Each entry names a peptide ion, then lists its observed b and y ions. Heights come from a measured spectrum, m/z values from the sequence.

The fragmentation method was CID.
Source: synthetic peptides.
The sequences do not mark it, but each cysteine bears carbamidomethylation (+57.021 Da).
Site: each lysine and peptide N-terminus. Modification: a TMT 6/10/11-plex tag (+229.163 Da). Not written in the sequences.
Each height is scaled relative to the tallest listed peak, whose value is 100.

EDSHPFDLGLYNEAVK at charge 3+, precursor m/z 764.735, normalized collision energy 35
• (349.669, 1) (b4++)
• (359.213, 3) (b1+)
• (376.276, 36) (y1+)
• (395.237, 2) (y5++)
• (398.195, 2) (b5++)
• (471.730, 8) (b6++)
• (474.240, 17) (b2+)
• (475.344, 29) (y2+)
• (476.769, 5) (y6++)
• (529.243, 31) (b7++)
• (533.311, 1) (y7++)
• (546.381, 32) (y3+)
• (561.272, 3) (b3+)
• (585.785, 25) (b8++)
• (614.296, 45) (b9++)
• (618.363, 3) (y9++)
• (670.838, 100) (b10++)
• (675.424, 21) (y4+)
• (698.331, 35) (b4+)
• (749.411, 11) (y11++)
• (752.370, 59) (b11++)
• (789.467, 40) (y5+)
• (795.383, 4) (b5+)
• (797.938, 22) (y12++)
• (809.391, 29) (b12++)
• (866.467, 3) (y13++)
• (873.912, 40) (b13++)
• (909.431, 62) (b14++)
• (942.452, 3) (b6+)
• (952.530, 41) (y6+)
• (958.965, 29) (b15++)
• (967.497, 6) (y15++)
• (1057.479, 6) (b7+)
• (1065.614, 8) (y7+)
• (1122.636, 12) (y8+)
• (1170.563, 5) (b8+)
• (1227.584, 2) (b9+)
• (1235.720, 5) (y9+)
• (1340.668, 5) (b10+)
• (1350.747, 2) (y10+)
• (1503.732, 1) (b11+)

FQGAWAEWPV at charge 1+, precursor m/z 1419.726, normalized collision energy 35
• (505.297, 2) (b2+)
• (562.319, 3) (b3+)
• (633.356, 8) (b4+)
• (819.435, 13) (b5+)
• (890.472, 15) (b6+)
• (1019.515, 66) (b7+)
• (1205.594, 100) (b8+)
• (1302.647, 3) (b9+)

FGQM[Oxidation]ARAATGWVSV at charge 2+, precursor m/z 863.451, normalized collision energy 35
• (304.187, 1) (y3+)
• (377.239, 7) (b1+)
• (434.260, 2) (b2+)
• (490.266, 2) (y4+)
• (504.268, 1) (b7++)
• (539.787, 3) (b8++)
• (547.287, 2) (y5+)
• (562.319, 7) (b3+)
• (590.311, 6) (b9++)
• (618.821, 9) (b10++)
• (646.824, 1) (y12++)
• (648.335, 7) (y6+)
• (675.335, 3) (y13++)
• (709.354, 3) (b4+)
• (711.861, 67) (b11++)
• (719.372, 2) (y7+)
• (761.395, 100) (b12++)
• (780.391, 4) (b5+)
• (790.409, 7) (y8+)
• (804.911, 62) (b13++)
• (936.492, 4) (b6+)
• (946.510, 4) (y9+)
• (1007.529, 2) (b7+)
• (1017.548, 4) (y10+)
• (1078.567, 6) (b8+)
• (1164.583, 2) (y11+)
• (1179.614, 3) (b9+)
• (1236.636, 3) (b10+)
• (1292.642, 2) (y12+)
• (1349.663, 8) (y13+)
• (1422.715, 4) (b11+)
• (1521.783, 1) (b12+)

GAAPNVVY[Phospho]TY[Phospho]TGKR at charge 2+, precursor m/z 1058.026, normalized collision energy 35
• (358.229, 34) (b2+)
• (429.266, 100) (b3+)
• (526.319, 3) (b4+)
• (532.377, 8) (y2+)
• (589.398, 32) (y3+)
• (639.280, 4) (y7++)
• (640.362, 36) (b5+)
• (690.446, 19) (y4+)
• (738.349, 8) (y9++)
• (739.430, 60) (b6+)
• (795.370, 37) (y10++)
• (838.498, 80) (b7+)
• (843.896, 24) (y11++)
• (879.415, 13) (y12++)
• (914.934, 9) (y13++)
• (933.476, 21) (y5+)
• (970.970, 19) (b13++)
• (1034.523, 20) (y6+)
• (1081.528, 18) (b8+)
• (1182.576, 7) (b9+)
• (1277.553, 43) (y7+)
• (1376.621, 26) (y8+)
• (1425.605, 4) (b10+)
• (1475.690, 16) (y9+)
• (1526.653, 3) (b11+)
• (1583.675, 2) (b12+)
• (1589.733, 54) (y10+)
• (1686.786, 70) (y11+)
• (1757.823, 11) (y12+)
• (1828.860, 3) (y13+)
• (1940.932, 13) (b13+)

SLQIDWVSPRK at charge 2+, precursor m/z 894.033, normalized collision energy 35
• (317.202, 3) (b1+)
• (376.276, 12) (y1+)
• (430.286, 6) (b2+)
• (501.308, 20) (y6++)
• (532.377, 1) (y2+)
• (558.345, 19) (b3+)
• (615.364, 1) (y8++)
• (629.430, 11) (y3+)
• (671.429, 11) (b4+)
• (679.393, 4) (y9++)
• (706.398, 5) (b10++)
• (716.462, 20) (y4+)
• (735.935, 3) (y10++)
• (786.456, 100) (b5+)
• (815.530, 25) (y5+)
• (972.535, 10) (b6+)
• (1001.609, 95) (y6+)
• (1071.604, 14) (b7+)
• (1116.636, 18) (y7+)
• (1158.636, 7) (b8+)
• (1229.720, 11) (y8+)
• (1357.779, 9) (y9+)
• (1411.790, 8) (b10+)
• (1470.863, 5) (y10+)

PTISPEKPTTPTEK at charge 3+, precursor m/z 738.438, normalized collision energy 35
• (376.276, 15) (y1+)
• (428.271, 11) (b2+)
• (501.787, 1) (y7++)
• (505.318, 4) (y2+)
• (541.355, 20) (b3+)
• (606.366, 100) (y3+)
• (628.387, 23) (b4+)
• (654.900, 4) (b8++)
• (680.416, 38) (y8++)
• (703.419, 51) (y4+)
• (705.424, 18) (b9++)
• (725.440, 10) (b5+)
• (755.948, 32) (b10++)
• (793.464, 46) (y10++)
• (804.466, 11) (y5+)
• (836.980, 48) (y11++)
• (854.482, 27) (b6+)
• (893.522, 13) (y12++)
• (905.514, 6) (y6+)
• (919.519, 20) (b13++)
• (944.046, 6) (y13++)
• (1002.567, 45) (y7+)
• (1211.740, 4) (b7+)
• (1510.888, 2) (b10+)
• (1585.920, 2) (y10+)

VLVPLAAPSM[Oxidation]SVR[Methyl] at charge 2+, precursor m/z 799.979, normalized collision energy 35
• (329.239, 24) (b1+)
• (375.235, 1) (y3+)
• (442.323, 57) (b2+)
• (541.391, 100) (b3+)
• (638.444, 1) (b4+)
• (706.355, 6) (y6+)
• (751.528, 6) (b5+)
• (777.392, 7) (y7+)
• (822.565, 9) (b6+)
• (848.429, 4) (y8+)
• (893.602, 17) (b7+)
• (961.514, 2) (y9+)
• (1058.566, 98) (y10+)
• (1157.635, 11) (y11+)
• (1270.719, 12) (y12+)
• (1410.823, 2) (b12+)

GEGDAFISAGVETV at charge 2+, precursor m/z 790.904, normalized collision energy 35
• (287.192, 2) (b1+)
• (348.177, 8) (y3+)
• (416.234, 5) (b2+)
• (447.245, 3) (y4+)
• (473.256, 3) (b3+)
• (504.266, 12) (y5+)
• (575.304, 23) (y6+)
• (588.283, 5) (b4+)
• (659.320, 18) (b5+)
• (662.336, 60) (y7+)
• (775.420, 18) (y8+)
• (806.388, 20) (b6+)
• (919.472, 100) (b7+)
• (922.488, 7) (y9+)
• (993.525, 3) (y10+)
• (1006.504, 37) (b8+)
• (1077.541, 30) (b9+)
• (1134.563, 13) (b10+)
• (1233.631, 43) (b11+)
• (1362.674, 10) (b12+)

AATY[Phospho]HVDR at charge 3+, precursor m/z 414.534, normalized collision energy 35
• (175.119, 60) (y1+)
• (263.640, 46) (y4++)
• (290.146, 33) (y2+)
• (301.207, 11) (b1+)
• (372.244, 21) (b2+)
• (385.155, 21) (y5++)
• (389.214, 100) (y3+)
• (427.194, 69) (b5++)
• (435.679, 8) (y6++)
• (471.197, 79) (y7++)
• (473.292, 24) (b3+)
• (476.728, 29) (b6++)
• (526.273, 33) (y4+)
• (534.242, 59) (b7++)
• (716.322, 18) (b4+)
• (769.303, 5) (y5+)
• (853.381, 3) (b5+)
• (870.351, 1) (y6+)

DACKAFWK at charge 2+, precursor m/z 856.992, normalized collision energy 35
• (345.197, 6) (b1+)
• (376.276, 16) (y1+)
• (416.234, 2) (b2+)
• (562.355, 15) (y2+)
• (569.363, 2) (y5++)
• (576.265, 5) (b3+)
• (649.378, 3) (y6++)
• (669.357, 3) (b7++)
• (684.897, 100) (y7++)
• (709.423, 8) (y3+)
• (780.461, 15) (y4+)
• (933.523, 4) (b4+)
• (1004.560, 7) (b5+)
• (1137.719, 4) (y5+)
• (1151.628, 11) (b6+)
• (1297.749, 4) (y6+)
• (1337.708, 12) (b7+)
• (1368.786, 7) (y7+)

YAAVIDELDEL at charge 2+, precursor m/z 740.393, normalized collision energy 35
• (261.145, 5) (y2+)
• (376.171, 14) (y3+)
• (393.234, 5) (b1+)
• (464.271, 11) (b2+)
• (489.255, 11) (y4+)
• (535.308, 24) (b3+)
• (618.298, 19) (y5+)
• (634.376, 86) (b4+)
• (747.460, 100) (b5+)
• (846.409, 22) (y7+)
• (862.487, 32) (b6+)
• (945.478, 8) (y8+)
• (991.530, 81) (b7+)
• (1016.515, 3) (y9+)
• (1087.552, 5) (y10+)
• (1104.614, 95) (b8+)
• (1219.641, 32) (b9+)
• (1348.683, 5) (b10+)

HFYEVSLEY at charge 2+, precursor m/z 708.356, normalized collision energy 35
• (311.124, 4) (y2+)
• (403.705, 4) (b4++)
• (424.208, 1) (y3+)
• (453.240, 8) (b5++)
• (496.756, 16) (b6++)
• (511.240, 4) (y4+)
• (514.298, 2) (b2+)
• (553.298, 5) (b7++)
• (610.308, 2) (y5+)
• (617.819, 100) (b8++)
• (677.361, 4) (b3+)
• (739.351, 1) (y6+)
• (806.403, 7) (b4+)
• (905.472, 24) (b5+)
• (992.504, 9) (b6+)
• (1105.588, 18) (b7+)
• (1234.631, 1) (b8+)

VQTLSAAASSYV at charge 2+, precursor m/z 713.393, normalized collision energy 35
• (281.150, 17) (y2+)
• (455.214, 33) (y4+)
• (457.297, 17) (b2+)
• (526.251, 33) (y5+)
• (597.288, 50) (y6+)
• (668.325, 33) (y7+)
• (671.429, 67) (b4+)
• (755.357, 33) (y8+)
• (758.461, 17) (b5+)
• (829.498, 33) (b6+)
• (900.535, 67) (b7+)
• (971.572, 100) (b8+)
• (1058.604, 50) (b9+)
• (1145.636, 33) (b10+)

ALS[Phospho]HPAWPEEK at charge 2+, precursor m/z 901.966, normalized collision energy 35
• (301.207, 9) (b1+)
• (376.276, 43) (y1+)
• (414.291, 22) (b2+)
• (443.723, 2) (b6++)
• (459.250, 5) (y5++)
• (505.318, 15) (y2+)
• (536.763, 3) (b7++)
• (543.295, 9) (y7++)
• (581.290, 4) (b3+)
• (585.289, 3) (b8++)
• (611.825, 4) (y8++)
• (634.361, 2) (y3+)
• (649.810, 2) (b9++)
• (695.324, 6) (y9++)
• (714.332, 100) (b10++)
• (718.349, 8) (b4+)
• (731.414, 91) (y4+)
• (751.866, 2) (y10++)
• (815.401, 13) (b5+)
• (886.439, 16) (b6+)
• (917.493, 25) (y5+)
• (988.530, 13) (y6+)
• (1072.518, 39) (b7+)
• (1085.583, 89) (y7+)
• (1222.642, 36) (y8+)
• (1298.613, 9) (b9+)
• (1389.640, 5) (y9+)
• (1427.656, 10) (b10+)
• (1502.724, 2) (y10+)